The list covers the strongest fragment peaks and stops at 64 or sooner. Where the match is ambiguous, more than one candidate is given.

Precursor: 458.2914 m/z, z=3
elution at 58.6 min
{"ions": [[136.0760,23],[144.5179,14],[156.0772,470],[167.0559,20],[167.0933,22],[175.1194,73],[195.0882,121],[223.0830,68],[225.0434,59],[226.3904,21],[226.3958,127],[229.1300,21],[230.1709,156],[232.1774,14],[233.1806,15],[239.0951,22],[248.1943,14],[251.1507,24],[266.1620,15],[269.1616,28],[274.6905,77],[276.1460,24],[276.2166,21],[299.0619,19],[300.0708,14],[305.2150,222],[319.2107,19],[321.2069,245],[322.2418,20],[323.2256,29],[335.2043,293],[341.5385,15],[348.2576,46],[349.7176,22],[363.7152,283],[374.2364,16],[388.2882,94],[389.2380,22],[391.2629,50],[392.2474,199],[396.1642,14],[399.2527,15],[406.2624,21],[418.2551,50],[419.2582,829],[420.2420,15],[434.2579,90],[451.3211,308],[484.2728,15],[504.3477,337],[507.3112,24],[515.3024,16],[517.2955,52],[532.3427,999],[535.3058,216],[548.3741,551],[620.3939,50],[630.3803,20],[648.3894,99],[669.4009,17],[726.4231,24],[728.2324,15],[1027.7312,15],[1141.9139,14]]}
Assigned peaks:
451.32: y1 +K[TMTpro]
548.37: y2 +P
274.69: y2^2+
419.26: b1 +[TMTpro]-N
532.34: b2 +I
669.40: b3 +H
335.20: b3^2+
726.42: b4 +G
363.72: b4^2+
391.26: a1
504.35: a2
167.09: int. HG-CO
195.09: int. HG
251.15: int. IH
305.22: cleaved tag
Rank 1: [TMTpro]-NIHGVPK[TMTpro] (good, 95%)
Mods: a TMTpro tag on the N-terminus and a TMTpro tag on K7; Precursor error: +2.9 ppm; Backbone bonds with an ion: 6 of 6; Neutral mass: 1371.852 Da; Order taken from the database: none

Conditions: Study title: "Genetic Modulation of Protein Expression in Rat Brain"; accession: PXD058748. The sample was prepared from Rattus norvegicus. Experimental condition: material: whole brain. The proteins had been digested by trypsin. Which instrument and fragmentation? Orbitrap Fusion and HCD.